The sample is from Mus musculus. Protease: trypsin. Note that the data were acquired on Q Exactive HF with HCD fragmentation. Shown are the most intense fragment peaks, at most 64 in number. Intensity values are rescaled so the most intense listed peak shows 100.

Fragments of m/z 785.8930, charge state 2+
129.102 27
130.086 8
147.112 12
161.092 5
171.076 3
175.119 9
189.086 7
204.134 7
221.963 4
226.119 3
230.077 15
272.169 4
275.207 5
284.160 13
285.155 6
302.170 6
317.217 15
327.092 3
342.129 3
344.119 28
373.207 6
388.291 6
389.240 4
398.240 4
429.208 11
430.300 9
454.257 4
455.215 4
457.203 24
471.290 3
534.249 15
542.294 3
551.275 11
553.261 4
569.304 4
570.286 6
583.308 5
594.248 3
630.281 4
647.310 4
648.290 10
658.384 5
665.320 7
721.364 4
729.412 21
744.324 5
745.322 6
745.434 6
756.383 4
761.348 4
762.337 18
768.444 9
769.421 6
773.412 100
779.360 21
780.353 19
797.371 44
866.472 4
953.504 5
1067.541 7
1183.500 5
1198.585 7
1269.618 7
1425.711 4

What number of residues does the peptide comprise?
Number of residues: 14.

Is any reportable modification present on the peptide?
No, none to report.

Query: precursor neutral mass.
Mass (neutral) 1569.771 Da, computed as (m/z − 1.00728) × 2.

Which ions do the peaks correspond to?
129.102 -> y1-H2O, 130.086 -> y1-NH3, 147.112 -> y1, 161.092 -> a2, 171.076 -> b2-H2O, 189.086 -> b2, 275.207 -> y2, 284.160 -> b3-H2O, 302.170 -> b3, 373.207 -> b4, 388.291 -> y3, 729.412 -> y6, 866.472 -> y7, 953.504 -> y8, 1067.541 -> y9, 1183.500 -> b11, 1198.585 -> y10, 1269.618 -> y11

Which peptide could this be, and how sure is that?
1. TSLAMNSHPEDLKK	99%

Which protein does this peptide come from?
Ciliary microtubule inner protein 4 (Cimip4, Q9D9J2), residues 74 to 87.

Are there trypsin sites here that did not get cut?
The count is 1, after K13.